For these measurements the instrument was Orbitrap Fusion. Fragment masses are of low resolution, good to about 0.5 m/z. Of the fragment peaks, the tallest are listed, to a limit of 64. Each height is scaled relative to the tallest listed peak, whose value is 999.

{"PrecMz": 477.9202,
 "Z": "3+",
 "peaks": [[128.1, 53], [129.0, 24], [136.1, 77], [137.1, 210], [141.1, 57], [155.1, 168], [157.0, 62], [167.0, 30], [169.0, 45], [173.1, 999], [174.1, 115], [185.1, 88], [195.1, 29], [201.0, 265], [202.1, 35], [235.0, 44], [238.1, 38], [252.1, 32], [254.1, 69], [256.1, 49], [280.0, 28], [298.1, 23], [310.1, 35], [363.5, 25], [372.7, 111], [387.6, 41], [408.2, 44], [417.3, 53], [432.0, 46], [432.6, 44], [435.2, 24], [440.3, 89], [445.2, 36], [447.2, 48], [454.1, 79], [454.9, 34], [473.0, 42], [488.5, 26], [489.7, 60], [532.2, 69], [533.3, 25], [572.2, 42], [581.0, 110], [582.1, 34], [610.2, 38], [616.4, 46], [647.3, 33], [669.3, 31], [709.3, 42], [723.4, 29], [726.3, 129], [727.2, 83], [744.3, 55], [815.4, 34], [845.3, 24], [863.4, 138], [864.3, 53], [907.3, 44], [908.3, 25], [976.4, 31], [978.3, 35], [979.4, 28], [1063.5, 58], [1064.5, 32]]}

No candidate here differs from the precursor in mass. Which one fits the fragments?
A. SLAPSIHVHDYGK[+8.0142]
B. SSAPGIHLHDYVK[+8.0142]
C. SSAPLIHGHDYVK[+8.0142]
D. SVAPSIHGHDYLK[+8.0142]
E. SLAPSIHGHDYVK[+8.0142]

The peptide is SLAPSIHGHDYVK[+8.0142] (E).

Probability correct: 98%
Ions assigned:
ion	m/z
Y immonium	136.1
y1-H2O+	137.1
y1+	155.1
a2+	173.1
b4++	185.1
b2+	201.0
y3+	417.3
y10++ or b11-H2O++	581.0
y11++	616.4
y5+	669.3
y6-NH3+	709.3
y6+	726.3
y7+	863.4
y7+ M+1	864.3
y8+	976.4
y9+	1063.5
y9+ M+1	1064.5